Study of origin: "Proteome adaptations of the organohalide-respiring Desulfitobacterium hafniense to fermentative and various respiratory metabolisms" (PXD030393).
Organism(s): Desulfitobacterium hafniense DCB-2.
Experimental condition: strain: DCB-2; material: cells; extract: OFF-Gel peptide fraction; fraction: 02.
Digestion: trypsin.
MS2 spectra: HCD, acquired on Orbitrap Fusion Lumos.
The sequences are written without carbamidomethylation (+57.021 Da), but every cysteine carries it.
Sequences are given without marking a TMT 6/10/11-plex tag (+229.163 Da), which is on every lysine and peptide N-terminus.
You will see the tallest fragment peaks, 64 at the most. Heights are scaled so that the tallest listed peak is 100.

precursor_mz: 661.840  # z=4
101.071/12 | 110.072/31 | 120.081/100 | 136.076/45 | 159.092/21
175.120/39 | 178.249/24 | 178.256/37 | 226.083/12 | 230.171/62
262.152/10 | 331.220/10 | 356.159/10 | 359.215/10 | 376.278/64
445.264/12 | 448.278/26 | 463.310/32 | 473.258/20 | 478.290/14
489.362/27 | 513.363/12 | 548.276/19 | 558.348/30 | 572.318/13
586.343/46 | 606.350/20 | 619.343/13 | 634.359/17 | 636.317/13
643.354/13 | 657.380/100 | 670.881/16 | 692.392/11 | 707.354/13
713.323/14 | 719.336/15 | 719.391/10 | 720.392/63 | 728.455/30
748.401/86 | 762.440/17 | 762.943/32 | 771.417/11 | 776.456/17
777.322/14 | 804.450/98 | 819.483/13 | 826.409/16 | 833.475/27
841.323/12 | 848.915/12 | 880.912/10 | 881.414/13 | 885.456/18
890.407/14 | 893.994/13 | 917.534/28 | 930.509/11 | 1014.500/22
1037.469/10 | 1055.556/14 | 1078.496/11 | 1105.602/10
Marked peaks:
101.07  immonium Q
120.08  immonium F
136.08  immonium Y
175.12  y1
230.17  tag ion
262.15  y2
331.22  a1
359.22  b1
445.26  a3
473.26  b3
558.35  a4
572.32  y5-CH4SO
586.34  b4
636.32  y5
643.35  y6-CH4SO
657.38  b5
707.35  y6
771.42  y7-CH4SO
776.46  a6
804.45  b6
885.46  y8-CH4SO
917.53  b7
1014.50  y9-CH4SO
1078.50  y9
Assignment: EGGIAFIYGSQTIENQAQM(ox)VSR
Confidence in the match: 99%
Modifications: oxidation on M19 | Molecular formula: C111[13C]4H183N30[15N]O38S | Calculated mass: 2643.3166 Da | Share of listed intensity explained: 47% | Cleavages seen: 11 of 21 | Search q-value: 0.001 | From protein: IMP dehydrogenase (Dhaf_3214, B8G1I1) | Location: 74-95 | Taxon: Desulfitobacterium hafniense | Precursor neutral mass: 2643.331 Da